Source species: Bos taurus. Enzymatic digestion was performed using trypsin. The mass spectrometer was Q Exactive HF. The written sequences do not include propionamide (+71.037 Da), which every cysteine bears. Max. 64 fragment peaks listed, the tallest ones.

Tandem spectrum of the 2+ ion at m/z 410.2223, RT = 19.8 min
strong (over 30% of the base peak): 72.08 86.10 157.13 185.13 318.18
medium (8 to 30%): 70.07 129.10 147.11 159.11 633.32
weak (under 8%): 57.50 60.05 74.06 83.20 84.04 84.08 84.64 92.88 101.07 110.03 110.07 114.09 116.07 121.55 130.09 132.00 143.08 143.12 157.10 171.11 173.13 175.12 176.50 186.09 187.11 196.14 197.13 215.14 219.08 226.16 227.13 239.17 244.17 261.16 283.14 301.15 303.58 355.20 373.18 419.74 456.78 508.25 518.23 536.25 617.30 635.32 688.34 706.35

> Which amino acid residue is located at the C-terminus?
The residue is lysine (K).

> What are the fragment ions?
72.08 imm. V; 84.08 imm. K-NH3; 86.10 imm. L/I; 129.10 y1-H2O; 130.09 y1-NH3; 143.12 int. AV-CO; 147.11 y1; 157.13 a2; 171.11 int. AV; 185.13 b2; 261.16 y2; 301.15 y3-NH3; 318.18 y3; 518.23 y4-H2O; 536.25 y4; 635.32 y5; 706.35 y6

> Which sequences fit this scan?
LAVW[Dioxidation]GNK (0.90)

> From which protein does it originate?
Glutathione S-transferase Mu 1 (GSTM1, Q9N0V4), residues 212 to 218; the same sequence is also encoded elsewhere (other genes: 3).

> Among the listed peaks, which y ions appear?
y1, y2, y3, y4, y5 and y6.

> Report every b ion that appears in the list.
b2.

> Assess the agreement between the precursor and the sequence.
A theoretical m/z of 410.2216 puts the error at +1.7 ppm.